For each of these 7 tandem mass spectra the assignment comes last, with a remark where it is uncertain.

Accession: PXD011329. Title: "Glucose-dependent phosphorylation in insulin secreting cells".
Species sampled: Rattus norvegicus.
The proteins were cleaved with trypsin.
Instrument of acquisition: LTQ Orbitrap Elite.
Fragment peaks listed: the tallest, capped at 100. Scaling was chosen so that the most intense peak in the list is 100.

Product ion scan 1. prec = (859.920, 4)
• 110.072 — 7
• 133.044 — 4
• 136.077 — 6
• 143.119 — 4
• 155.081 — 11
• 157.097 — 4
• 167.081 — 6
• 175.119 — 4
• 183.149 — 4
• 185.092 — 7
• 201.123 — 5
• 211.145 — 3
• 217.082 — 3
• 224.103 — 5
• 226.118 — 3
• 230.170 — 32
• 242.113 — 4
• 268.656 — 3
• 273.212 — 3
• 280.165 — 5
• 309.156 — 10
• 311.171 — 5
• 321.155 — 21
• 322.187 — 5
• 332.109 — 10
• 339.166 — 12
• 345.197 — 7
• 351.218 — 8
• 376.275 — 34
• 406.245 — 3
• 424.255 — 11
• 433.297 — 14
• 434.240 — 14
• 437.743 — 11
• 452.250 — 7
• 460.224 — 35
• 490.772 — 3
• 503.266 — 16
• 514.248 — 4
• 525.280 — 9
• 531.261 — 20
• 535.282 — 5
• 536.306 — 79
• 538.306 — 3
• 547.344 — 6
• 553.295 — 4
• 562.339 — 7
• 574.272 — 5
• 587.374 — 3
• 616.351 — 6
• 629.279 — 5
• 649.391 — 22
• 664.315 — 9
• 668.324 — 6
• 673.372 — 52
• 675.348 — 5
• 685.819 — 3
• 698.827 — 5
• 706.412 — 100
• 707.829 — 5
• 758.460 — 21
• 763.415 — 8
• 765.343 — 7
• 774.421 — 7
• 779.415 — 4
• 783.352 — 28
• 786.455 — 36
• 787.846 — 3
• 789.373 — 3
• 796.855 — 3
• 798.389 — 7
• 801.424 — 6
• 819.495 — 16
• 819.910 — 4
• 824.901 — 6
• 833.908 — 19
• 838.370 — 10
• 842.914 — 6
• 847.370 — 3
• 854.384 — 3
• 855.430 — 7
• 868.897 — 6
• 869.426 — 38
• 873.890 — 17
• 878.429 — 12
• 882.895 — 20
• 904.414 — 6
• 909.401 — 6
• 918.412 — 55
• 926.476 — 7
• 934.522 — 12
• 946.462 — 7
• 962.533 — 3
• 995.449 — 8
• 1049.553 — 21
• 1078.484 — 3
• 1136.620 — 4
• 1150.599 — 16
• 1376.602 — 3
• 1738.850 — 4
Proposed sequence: (+229.16)-DDAPPVRS(+79.97)PTSC(+57.02)TAAPGPSLTDDIGLC(+57.02)K(+229.16), probability 90%; else (+229.16)-DDAPPVRSPTS(+79.97)C(+57.02)TAAPGPSLTDDIGLC(+57.02)K(+229.16), probability 5%
The doubt is over which residue is modified.
PTMs: a TMT 6/10/11-plex tag on the N-terminus, phosphorylation on S8, carbamidomethylation on C12, carbamidomethylation on C27 and a TMT 6/10/11-plex tag on K28; Precursor neutral mass: 3435.651 Da
Fragment matches, assuming the first: 376.275 = y(1), 536.306 = y(2), 268.656 = y(2)++, 649.391 = y(3), 706.412 = y(4), 819.495 = y(5), 934.522 = y(6), 1049.553 = y(7), 525.280 = y(7)++, 1150.599 = y(8), 801.424 = y(13)++, 345.197 = b(1), 460.224 = b(2), 531.261 = b(3), 490.772 = b(7)++, 574.272 = b(8)++, 796.855 = b(12)++, 847.370 = b(13)++, 882.895 = b(14)++, 918.412 = b(15)++, 995.449 = b(17)++, 962.533 = b(7)-H2O, 664.315 = b(10)-H2O++, 707.829 = b(11)-H2O++, 787.846 = b(12)-H2O++, 798.389 = b(13)-H3PO4++, 838.370 = b(13)-H2O++, 833.908 = b(14)-H3PO4++, 873.890 = b(14)-H2O++, 869.426 = b(15)-H3PO4++, 909.401 = b(15)-H2O++, 946.462 = b(17)-H3PO4++, 1078.484 = b(19)-H2O++, 503.266 = a(3), 155.081 = PG internal, 157.097 = PS-CO internal, 167.081 = PS-H2O internal, 185.092 = PS internal, 201.123 = SL internal, 217.082 = TD internal, 224.103 = GPS-H2O internal, 226.118 = APG internal, 242.113 = GPS internal, 332.109 = TDD internal, 339.166 = PGPS internal, 452.250 = PGPSL internal, 514.248 = PSLTD internal, 553.295 = PGPSLT internal, 629.279 = PSLTDD internal, 133.044 = C(cam) immonium, 230.170 = tag ion

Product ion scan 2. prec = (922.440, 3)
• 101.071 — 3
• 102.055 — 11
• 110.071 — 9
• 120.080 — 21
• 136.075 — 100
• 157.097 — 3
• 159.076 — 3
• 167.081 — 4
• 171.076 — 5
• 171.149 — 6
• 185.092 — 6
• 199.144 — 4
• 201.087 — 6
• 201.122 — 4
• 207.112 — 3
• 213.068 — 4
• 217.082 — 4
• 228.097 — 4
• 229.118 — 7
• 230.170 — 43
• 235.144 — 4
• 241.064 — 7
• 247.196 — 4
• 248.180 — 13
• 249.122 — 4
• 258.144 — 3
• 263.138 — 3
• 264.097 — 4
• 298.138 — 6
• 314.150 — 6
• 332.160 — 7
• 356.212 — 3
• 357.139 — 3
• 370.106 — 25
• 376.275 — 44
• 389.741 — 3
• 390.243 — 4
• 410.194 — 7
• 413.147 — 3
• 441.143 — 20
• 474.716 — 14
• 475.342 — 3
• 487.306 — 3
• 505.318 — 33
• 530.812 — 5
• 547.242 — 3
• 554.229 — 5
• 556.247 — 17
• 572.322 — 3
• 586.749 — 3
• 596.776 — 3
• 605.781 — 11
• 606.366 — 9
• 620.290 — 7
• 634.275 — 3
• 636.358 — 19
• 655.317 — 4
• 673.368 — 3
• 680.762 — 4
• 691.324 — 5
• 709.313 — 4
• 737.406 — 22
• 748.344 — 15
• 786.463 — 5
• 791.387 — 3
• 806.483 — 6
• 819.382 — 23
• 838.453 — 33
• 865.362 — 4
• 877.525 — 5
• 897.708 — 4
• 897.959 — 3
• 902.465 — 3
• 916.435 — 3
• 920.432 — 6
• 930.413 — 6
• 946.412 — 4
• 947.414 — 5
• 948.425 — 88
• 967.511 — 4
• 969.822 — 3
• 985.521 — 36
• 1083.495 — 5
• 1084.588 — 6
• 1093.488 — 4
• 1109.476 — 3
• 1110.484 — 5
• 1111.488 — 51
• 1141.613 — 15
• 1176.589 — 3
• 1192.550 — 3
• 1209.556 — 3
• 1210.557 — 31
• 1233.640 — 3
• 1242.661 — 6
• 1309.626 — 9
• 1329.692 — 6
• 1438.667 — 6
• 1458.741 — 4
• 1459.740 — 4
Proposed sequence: (+229.16)-GS(+79.97)PTGSS(+79.97)PNNASELSLASLTEK(+229.16), probability 50%; else (+229.16)-GS(+79.97)PTGS(+79.97)SPNNASELSLASLTEK(+229.16), probability 15%; else (+229.16)-GSPTGS(+79.97)S(+79.97)PNNASELSLASLTEK(+229.16), probability 5%; else (+229.16)-GS(+79.97)PTGSSPNNASELS(+79.97)LASLTEK(+229.16), probability 5%
The doubt is over which residue is modified.
Precursor neutral mass: 2764.298 Da
Fragment matches, assuming the first: 376.275 = y(1), 505.318 = y(2), 606.366 = y(3), 806.483 = y(5), 877.525 = y(6), 709.313 = b(5), 487.306 = y(2)-H2O, 530.812 = y(8)-NH3++, 356.212 = b(2)-H3PO4, 634.275 = b(4)-H2O, 865.362 = b(7)-H3PO4, 916.435 = prec-H2O+++, 102.055 = E immonium, 230.170 = tag ion

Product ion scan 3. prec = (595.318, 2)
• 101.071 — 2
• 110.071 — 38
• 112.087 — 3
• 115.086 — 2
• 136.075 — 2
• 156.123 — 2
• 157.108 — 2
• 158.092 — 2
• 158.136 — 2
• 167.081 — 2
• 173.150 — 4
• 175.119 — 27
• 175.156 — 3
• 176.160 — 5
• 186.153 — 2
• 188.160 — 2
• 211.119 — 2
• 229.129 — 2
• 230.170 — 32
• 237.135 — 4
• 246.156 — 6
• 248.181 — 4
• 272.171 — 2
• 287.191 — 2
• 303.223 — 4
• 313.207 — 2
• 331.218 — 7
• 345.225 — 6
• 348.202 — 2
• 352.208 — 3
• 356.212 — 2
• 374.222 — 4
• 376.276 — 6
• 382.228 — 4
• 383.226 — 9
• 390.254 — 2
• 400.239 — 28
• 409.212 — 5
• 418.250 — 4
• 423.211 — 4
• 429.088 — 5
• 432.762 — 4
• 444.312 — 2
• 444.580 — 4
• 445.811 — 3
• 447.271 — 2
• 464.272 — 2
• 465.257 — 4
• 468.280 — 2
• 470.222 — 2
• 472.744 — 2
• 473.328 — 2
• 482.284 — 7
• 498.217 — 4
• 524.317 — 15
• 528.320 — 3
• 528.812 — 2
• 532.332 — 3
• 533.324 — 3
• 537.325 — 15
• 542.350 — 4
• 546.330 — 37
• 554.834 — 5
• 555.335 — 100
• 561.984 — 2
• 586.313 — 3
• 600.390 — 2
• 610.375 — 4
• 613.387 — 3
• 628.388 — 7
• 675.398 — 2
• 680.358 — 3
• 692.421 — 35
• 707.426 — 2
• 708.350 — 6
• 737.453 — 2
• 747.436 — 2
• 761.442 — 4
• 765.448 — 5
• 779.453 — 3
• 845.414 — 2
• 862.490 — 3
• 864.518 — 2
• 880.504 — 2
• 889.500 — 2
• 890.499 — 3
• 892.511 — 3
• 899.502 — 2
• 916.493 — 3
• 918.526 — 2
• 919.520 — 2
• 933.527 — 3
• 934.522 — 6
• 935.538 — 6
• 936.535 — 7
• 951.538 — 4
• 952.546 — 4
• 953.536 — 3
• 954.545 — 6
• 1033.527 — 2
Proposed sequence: (+229.16)-TS(+79.97)PLHVAR, probability 98%
PTMs: a TMT 6/10/11-plex tag on the N-terminus and phosphorylation on S2; Organism: Rattus norvegicus; Precursor neutral mass: 1188.621 Da
Fragment matches: 175.119 = y(1), 246.156 = y(2), 345.225 = y(3), 482.284 = y(4), 692.421 = y(6), 331.218 = b(1), 498.217 = b(2), 708.350 = b(4), 845.414 = b(5), 423.211 = b(5)++, 472.744 = b(6)++, 157.108 = y(1)-H2O, 158.092 = y(1)-NH3, 229.129 = y(2)-NH3, 464.272 = y(4)-H2O, 465.257 = y(4)-NH3, 675.398 = y(6)-NH3, 761.442 = y(7)-H3PO4, 400.239 = b(2)-H3PO4, 610.375 = b(4)-H3PO4, 747.436 = b(5)-H3PO4, 374.222 = b(5)-H3PO4++, 303.223 = a(1), 470.222 = a(2), 680.358 = a(4), 546.330 = prec-H3PO4++, 586.313 = prec-H2O++, 348.202 = PLH internal, 447.271 = PLHV internal, 110.071 = H immonium, 112.087 = R-NH3 immonium, 230.170 = tag ion

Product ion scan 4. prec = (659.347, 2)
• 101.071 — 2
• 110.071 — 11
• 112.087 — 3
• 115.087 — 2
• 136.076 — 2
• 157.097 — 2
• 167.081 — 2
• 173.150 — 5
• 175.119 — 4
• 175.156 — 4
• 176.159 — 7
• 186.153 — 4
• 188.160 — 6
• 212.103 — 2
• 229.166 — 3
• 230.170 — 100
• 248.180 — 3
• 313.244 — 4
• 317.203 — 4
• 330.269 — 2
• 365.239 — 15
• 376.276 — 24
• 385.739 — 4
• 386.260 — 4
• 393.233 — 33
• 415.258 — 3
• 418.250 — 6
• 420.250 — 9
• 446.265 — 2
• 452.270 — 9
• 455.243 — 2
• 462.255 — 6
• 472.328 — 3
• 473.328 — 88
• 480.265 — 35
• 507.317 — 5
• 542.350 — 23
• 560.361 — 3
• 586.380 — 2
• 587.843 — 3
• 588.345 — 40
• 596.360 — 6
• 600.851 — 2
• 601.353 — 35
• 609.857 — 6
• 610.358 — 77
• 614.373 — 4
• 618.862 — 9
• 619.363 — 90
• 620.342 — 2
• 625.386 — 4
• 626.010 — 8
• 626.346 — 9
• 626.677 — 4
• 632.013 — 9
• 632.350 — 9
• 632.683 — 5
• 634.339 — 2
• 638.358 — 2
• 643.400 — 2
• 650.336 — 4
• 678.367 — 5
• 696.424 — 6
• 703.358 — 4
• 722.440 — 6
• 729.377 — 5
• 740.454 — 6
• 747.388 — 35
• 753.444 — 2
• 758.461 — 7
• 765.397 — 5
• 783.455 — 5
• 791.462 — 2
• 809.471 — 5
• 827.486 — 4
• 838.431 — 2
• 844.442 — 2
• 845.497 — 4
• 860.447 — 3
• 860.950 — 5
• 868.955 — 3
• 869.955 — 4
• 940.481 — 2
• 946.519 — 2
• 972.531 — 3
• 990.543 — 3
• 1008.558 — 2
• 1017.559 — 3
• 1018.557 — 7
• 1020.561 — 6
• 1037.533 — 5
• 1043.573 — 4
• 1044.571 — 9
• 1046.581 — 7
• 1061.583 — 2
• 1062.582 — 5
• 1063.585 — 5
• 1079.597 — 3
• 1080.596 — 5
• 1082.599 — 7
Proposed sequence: (+229.16)-YSPTS(+79.97)PK(+229.16), probability 98%
PTMs: a TMT 6/10/11-plex tag on the N-terminus, phosphorylation on S5 and a TMT 6/10/11-plex tag on K7; Organism: Rattus norvegicus; Precursor neutral mass: 1316.679 Da
Fragment matches: 376.276 = y(1), 473.328 = y(2), 838.431 = y(5), 393.233 = b(1), 480.265 = b(2), 678.367 = b(4), 542.350 = y(3)-H3PO4, 643.400 = y(4)-H3PO4, 740.454 = y(5)-H3PO4, 827.486 = y(6)-H3PO4, 462.255 = b(2)-H2O, 747.388 = b(5)-H3PO4, 844.442 = b(6)-H3PO4, 365.239 = a(1), 452.270 = a(2), 610.358 = prec-H3PO4++, 650.336 = prec-H2O++, 136.076 = Y immonium, 230.170 = tag ion

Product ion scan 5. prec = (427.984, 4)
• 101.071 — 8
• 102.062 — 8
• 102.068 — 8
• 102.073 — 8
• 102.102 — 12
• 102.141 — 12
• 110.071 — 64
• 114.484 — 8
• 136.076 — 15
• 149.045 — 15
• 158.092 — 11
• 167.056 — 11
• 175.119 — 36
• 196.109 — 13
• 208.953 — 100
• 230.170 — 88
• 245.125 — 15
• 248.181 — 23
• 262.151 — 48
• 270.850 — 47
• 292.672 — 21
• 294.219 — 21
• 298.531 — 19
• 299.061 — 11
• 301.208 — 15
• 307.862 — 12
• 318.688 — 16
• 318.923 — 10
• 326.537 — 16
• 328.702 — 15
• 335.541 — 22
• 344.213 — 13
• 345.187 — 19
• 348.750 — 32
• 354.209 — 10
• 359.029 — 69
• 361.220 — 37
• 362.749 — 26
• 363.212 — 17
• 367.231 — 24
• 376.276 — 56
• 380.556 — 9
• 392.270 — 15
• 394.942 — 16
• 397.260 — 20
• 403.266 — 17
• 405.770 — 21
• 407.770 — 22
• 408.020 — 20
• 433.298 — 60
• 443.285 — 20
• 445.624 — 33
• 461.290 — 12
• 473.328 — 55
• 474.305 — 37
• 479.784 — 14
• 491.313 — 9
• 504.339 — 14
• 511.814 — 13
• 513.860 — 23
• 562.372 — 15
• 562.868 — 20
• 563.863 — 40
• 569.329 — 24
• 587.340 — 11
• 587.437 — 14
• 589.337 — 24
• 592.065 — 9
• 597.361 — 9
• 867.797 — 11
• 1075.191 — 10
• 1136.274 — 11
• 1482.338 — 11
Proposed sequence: (+229.16)-K(+229.16)HS(+79.97)QTDLVSR, probability 99%
PTMs: a TMT 6/10/11-plex tag on the N-terminus, a TMT 6/10/11-plex tag on K1 and phosphorylation on S3; Organism: Rattus norvegicus; Precursor neutral mass: 1707.907 Da
Fragment matches: 175.119 = y(1), 262.151 = y(2), 361.220 = y(3), 474.305 = y(4), 589.337 = y(5), 587.437 = b(1), 294.219 = b(1)++, 362.749 = b(2)++, 158.092 = y(1)-NH3, 245.125 = y(2)-NH3, 397.260 = b(3)-H3PO4++, 461.290 = b(4)-H3PO4++, 511.814 = b(5)-H3PO4++, 569.329 = b(6)-H3PO4++, 101.071 = Q immonium, 110.071 = H immonium, 230.170 = tag ion

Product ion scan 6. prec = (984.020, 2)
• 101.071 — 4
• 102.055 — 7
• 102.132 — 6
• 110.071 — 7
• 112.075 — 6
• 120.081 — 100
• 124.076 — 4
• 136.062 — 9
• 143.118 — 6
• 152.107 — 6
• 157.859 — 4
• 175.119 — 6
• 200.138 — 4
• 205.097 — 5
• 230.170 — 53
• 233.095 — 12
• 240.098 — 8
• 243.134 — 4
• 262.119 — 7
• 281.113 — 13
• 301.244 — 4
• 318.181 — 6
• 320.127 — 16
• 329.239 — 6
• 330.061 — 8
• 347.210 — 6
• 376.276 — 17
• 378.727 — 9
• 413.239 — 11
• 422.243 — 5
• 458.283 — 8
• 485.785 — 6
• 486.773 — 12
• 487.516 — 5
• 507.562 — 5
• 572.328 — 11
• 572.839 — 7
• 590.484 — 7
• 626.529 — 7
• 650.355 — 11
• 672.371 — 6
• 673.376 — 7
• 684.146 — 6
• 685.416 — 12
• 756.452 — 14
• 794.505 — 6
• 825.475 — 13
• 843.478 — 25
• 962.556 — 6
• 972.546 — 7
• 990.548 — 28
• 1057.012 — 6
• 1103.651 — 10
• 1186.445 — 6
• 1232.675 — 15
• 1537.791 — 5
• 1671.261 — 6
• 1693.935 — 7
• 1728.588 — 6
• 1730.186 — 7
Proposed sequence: (+229.16)-DINLASFIEQVAVSMT, probability 99%
PTMs: a TMT 6/10/11-plex tag on the N-terminus; Organism: Rattus norvegicus; Precursor neutral mass: 1966.025 Da
Fragment matches: 458.283 = b(2), 572.328 = b(3), 685.416 = b(4), 756.452 = b(5), 843.478 = b(6), 990.548 = b(7), 1103.651 = b(8), 1232.675 = b(9), 102.055 = y(1)-H2O, 233.095 = y(2)-H2O, 320.127 = y(3)-H2O, 825.475 = b(6)-H2O, 972.546 = b(7)-H2O, 962.556 = a(7), 243.134 = IE internal, 101.071 = Q immonium, 120.081 = F immonium, 230.170 = tag ion

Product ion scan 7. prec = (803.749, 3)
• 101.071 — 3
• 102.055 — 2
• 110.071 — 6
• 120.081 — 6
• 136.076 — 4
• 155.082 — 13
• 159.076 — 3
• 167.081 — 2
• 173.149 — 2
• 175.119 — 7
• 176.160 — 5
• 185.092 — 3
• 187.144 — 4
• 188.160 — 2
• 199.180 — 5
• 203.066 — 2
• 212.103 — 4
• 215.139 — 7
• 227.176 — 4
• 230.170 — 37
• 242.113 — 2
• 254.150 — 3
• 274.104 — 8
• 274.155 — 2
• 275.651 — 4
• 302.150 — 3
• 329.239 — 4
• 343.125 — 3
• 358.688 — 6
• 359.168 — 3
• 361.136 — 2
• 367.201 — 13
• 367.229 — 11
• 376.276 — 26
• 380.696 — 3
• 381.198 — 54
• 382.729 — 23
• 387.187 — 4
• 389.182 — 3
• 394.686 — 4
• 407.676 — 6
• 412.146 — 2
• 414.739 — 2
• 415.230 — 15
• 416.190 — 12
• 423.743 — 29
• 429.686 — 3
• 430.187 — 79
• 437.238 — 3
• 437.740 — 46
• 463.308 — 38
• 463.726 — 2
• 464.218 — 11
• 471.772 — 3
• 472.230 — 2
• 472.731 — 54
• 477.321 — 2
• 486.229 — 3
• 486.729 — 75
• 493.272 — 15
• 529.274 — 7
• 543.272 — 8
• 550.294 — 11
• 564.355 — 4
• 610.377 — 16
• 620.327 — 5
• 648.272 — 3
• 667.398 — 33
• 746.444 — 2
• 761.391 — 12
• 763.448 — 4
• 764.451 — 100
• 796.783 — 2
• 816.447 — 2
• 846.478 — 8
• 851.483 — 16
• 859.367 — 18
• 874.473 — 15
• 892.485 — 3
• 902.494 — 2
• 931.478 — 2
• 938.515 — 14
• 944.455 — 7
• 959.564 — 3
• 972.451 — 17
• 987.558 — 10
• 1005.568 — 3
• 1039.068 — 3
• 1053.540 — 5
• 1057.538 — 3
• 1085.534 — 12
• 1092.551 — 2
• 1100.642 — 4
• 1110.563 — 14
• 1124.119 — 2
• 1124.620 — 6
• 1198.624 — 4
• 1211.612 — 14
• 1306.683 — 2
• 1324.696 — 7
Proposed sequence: (+229.16)-HGS(+79.97)GPNIILTGDSSPGFSK(+229.16), probability 99%
PTMs: a TMT 6/10/11-plex tag on the N-terminus, phosphorylation on S3 and a TMT 6/10/11-plex tag on K19; Organism: Rattus norvegicus; Precursor neutral mass: 2408.225 Da
Fragment matches: 376.276 = y(1), 463.308 = y(2), 610.377 = y(3), 667.398 = y(4), 764.451 = y(5), 382.729 = y(5)++, 851.483 = y(6), 938.515 = y(7), 1053.540 = y(8), 1110.563 = y(9), 1211.612 = y(10), 1324.696 = y(11), 367.229 = b(1), 648.272 = b(4), 859.367 = b(6), 430.187 = b(6)++, 972.451 = b(7), 486.729 = b(7)++, 1085.534 = b(8), 543.272 = b(8)++, 1198.624 = b(9), 746.444 = y(5)-H2O, 1092.551 = y(9)-H2O, 1306.683 = y(11)-H2O, 493.272 = b(3)-H3PO4, 550.294 = b(4)-H3PO4, 275.651 = b(4)-H3PO4++, 761.391 = b(6)-H3PO4, 381.198 = b(6)-H3PO4++, 874.473 = b(7)-H3PO4, 437.740 = b(7)-H3PO4++, 987.558 = b(8)-H3PO4, 1100.642 = b(9)-H3PO4, 944.455 = a(7), 1057.538 = a(8), 155.082 = GP internal, 159.076 = TG internal, 167.081 = SP-H2O internal, 185.092 = SP internal, 187.144 = LT-CO internal, 199.180 = II-CO internal, 203.066 = DS internal, 212.103 = PN internal, 215.139 = LT internal, 227.176 = II internal, 242.113 = SPG internal, 274.104 = TGD internal, 302.150 = PGF internal, 361.136 = TGDS internal, 387.187 = LTGD internal, 389.182 = SPGF internal, 110.071 = H immonium, 120.081 = F immonium, 230.170 = tag ion